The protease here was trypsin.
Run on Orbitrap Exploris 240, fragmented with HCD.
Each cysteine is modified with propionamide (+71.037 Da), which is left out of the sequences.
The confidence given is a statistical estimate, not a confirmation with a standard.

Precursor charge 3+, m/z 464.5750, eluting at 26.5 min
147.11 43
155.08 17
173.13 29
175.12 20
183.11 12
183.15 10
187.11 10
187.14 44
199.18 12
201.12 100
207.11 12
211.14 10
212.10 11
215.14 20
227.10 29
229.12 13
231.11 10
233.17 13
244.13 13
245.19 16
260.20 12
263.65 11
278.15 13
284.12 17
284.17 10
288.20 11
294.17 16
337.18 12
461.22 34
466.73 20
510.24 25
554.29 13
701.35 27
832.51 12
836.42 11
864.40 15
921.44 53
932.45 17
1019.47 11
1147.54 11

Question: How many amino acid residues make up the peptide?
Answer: Number of residues: 11.

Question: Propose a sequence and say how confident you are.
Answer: RHPYFYGPELL
Est. probability: 99%

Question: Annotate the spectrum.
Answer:
187.11: b3-H2O^2
245.19: y2
284.12: internal GPE
294.17: b2
461.22: b7^2
554.29: b4
701.35: b5
836.42: a6
864.40: b6
921.44: b7
1147.54: b9